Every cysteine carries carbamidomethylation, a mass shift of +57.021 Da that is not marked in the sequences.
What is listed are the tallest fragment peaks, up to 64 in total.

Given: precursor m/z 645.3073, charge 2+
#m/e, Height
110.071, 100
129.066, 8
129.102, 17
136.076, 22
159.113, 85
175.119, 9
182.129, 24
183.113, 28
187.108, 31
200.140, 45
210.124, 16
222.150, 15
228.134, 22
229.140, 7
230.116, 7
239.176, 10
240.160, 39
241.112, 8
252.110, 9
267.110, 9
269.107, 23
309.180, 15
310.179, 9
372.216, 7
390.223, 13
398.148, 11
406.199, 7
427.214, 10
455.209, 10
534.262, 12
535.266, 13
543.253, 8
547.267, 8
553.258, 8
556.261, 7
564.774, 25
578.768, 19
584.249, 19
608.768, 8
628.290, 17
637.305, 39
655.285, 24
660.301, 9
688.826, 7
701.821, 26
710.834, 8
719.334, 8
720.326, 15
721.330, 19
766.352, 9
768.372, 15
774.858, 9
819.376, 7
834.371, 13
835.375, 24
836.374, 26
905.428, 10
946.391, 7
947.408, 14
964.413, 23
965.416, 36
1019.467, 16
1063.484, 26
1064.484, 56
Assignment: QVVENGESSQGR
Est. probability: 0.90
Runners-up: none found
Theoretical neutral mass: 1288.6008 Da
Matched intensity: 13%
Bond coverage: 5 of 11
From protein: Uromodulin (UMOD, P07911)
Neutral mass: 1288.600 Da
Specificity: one end was not made by the enzyme
Fragment matches: 175.119 y1, 200.140 a2, 210.124 b2-H2O, 228.134 b2, 310.179 b3-NH3, 534.262 y5, 553.258 b5-NH3, 720.326 y7, 834.371 y8, 946.391 y9-NH3

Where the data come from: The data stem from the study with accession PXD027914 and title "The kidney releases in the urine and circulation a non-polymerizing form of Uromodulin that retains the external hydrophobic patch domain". The sample was sourced from Homo sapiens. Recorded for this sample: material: urine; method: Orbitrap Exploris 480, FAIMS 3 compensation voltages, 180 min gradient. Digestion: trypsin. The spectra were recorded with HCD fragmentation.